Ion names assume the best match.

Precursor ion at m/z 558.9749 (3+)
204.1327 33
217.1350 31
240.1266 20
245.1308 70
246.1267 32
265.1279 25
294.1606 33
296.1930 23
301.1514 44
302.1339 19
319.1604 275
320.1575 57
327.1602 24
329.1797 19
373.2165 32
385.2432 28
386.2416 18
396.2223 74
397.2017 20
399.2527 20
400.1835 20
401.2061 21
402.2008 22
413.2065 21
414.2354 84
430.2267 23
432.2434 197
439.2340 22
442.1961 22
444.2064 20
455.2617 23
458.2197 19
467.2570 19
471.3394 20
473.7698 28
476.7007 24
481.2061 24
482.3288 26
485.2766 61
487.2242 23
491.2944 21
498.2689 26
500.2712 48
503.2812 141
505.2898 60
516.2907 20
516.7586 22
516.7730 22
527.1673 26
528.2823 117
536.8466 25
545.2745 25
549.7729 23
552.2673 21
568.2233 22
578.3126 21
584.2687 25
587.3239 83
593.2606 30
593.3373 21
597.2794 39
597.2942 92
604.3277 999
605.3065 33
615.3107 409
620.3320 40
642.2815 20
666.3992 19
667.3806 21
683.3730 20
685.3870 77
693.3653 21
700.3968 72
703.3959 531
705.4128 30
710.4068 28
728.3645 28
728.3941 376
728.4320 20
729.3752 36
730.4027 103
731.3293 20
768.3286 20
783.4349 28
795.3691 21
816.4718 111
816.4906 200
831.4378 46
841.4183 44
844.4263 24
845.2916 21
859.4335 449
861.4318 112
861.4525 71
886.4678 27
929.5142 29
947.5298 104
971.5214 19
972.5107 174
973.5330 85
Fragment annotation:
y2 +GK: 204.13
y3 +N[+0.9840]: 319.16
y4 +L: 432.24
y5 +A: 503.28
y6 +T: 604.33
y7 +V: 703.40
y8 +L: 816.49
y9 +M: 947.53
b4: 414.24
b5 +N: 528.28
b6 +S: 615.31
b7 +L: 728.39
b8 +M: 859.43
b8^2: 430.23
b9 +L: 972.51
y3-H2O: 301.15
y3-NH3: 302.13
y6-NH3^2: 294.16
y7-H2O: 685.39
y9-H2O: 929.51
b4-H2O: 396.22
b4-NH3: 397.20
b6-H2O: 597.29
b8-H2O: 841.42
b11-NH3^2: 578.31
a4: 386.24
a7: 700.40
a8: 831.44
int LM-CO: 217.14
int LM: 245.13
int LVTA: 385.24
int GVEN: 400.18
int TALN[+0.9840]: 401.21
int ENSL: 444.21
Leading candidate: KGVENSLMLVTALN[+0.9840]GK
Match probability: 98%
Lower-ranked matches: none
Precursor mass error: +0.4 ppm
Intensity explained: 70%
Cleavages seen: 11 of 15
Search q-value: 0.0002
Protein's organism: Caulobacter vibrioides
Measured neutral mass: 1673.903 Da
Residues whose order the peaks leave open: K1-E4, G15-K16

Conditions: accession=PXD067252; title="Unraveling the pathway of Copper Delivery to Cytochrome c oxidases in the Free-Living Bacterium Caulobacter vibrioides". The sample material stems from Caulobacter vibrioides NA1000. Sample details: strain: NA1000; material: whole cells. The protease used was trypsin. MS/MS acquired on timsTOF Pro.